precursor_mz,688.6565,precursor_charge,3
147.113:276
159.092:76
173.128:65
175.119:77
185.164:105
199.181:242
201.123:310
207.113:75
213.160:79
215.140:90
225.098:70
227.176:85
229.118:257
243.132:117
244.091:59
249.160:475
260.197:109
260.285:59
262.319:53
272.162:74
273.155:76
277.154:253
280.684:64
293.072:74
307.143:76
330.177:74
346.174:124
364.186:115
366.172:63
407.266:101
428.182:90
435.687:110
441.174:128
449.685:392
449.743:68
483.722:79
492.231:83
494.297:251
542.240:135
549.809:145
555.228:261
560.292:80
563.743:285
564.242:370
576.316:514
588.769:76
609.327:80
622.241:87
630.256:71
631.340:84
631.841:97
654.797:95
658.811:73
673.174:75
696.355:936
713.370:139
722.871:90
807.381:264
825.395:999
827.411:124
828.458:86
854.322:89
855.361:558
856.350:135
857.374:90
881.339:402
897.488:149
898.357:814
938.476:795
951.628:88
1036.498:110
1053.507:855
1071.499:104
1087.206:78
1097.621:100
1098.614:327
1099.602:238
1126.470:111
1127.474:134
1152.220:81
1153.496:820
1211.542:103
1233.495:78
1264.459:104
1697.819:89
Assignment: [+43.0058]-TKSHDDGNIDLESDSFLK
Reliability: very high
Close rivals: none
Elemental formula: C86H134N24O35
Theoretical neutral mass: 2062.9443 Da
Mass error: +1.6 ppm
Species: Homo sapiens
Neutral mass: 2062.948 Da
Residues the ladder does not order: T1-K2, S3-N8
Identified fragments:
* 147.113 = y1
* 201.123 = internal ID-CO
* 215.140 = internal LE-CO
* 225.098 = internal SH
* 229.118 = internal ID
* 243.132 = internal LE
* 260.197 = y2
* 273.155 = b2
* 407.266 = y3
* 441.174 = b8-NH3^2+
* 449.685 = b8^2+
* 494.297 = y4
* 555.228 = b10-NH3^2+
* 563.743 = b10^2+
* 564.242 = b10^2+ 13C
* 609.327 = y5
* 696.355 = y6
* 807.381 = y7-H2O
* 825.395 = y7
* 881.339 = b8-NH3
* 898.357 = b8
* 938.476 = y8
* 1036.498 = y9-NH3
* 1053.507 = y9
* 1126.470 = b10
* 1127.474 = b10 13C

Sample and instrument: The biological source of the sample is Homo sapiens. Conditions of this sample: strain: LoVo. Enzyme: trypsin. The peptide ions were fragmented by HCD.